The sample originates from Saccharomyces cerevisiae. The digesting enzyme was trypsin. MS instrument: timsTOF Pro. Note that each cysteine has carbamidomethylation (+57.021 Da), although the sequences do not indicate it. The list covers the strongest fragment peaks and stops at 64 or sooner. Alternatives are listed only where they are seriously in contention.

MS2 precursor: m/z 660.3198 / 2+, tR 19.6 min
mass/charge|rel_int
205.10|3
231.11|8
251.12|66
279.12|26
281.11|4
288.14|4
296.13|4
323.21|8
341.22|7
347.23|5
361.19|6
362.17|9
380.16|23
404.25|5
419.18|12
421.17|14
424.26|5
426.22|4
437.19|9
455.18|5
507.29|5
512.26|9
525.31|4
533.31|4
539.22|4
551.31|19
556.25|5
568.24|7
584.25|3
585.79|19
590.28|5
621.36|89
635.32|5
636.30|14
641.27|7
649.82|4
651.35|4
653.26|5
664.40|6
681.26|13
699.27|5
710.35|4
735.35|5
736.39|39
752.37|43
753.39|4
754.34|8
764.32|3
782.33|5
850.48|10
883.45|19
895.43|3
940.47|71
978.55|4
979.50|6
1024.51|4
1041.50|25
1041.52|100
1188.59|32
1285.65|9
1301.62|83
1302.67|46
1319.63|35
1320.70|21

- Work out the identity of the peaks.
  621.36 y5 | 736.39 y6 | 883.45 y7 | 940.47 y8 | 1041.52 y9 | 1188.59 y10 | 279.12 b2 | 380.16 b3 | 437.19 b4 | 584.25 b5 | 699.27 b6 | 512.26 y9-H2O 2+ | 585.79 y10-H2O 2+ | 419.18 b4-H2O | 681.26 b6-H2O | 251.12 a2 | 556.25 a5 | 1319.63 prec | 205.10 internal-GF | 421.17 internal-TGFD

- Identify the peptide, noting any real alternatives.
  MFTGFDPTYIK
Estimated probability: 0.99

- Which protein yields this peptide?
  Dol-P-Man:Man(7)GlcNAc(2)-PP-Dol alpha-1,6-mannosyltransferase (ALG12, P53730), residues 487 to 497.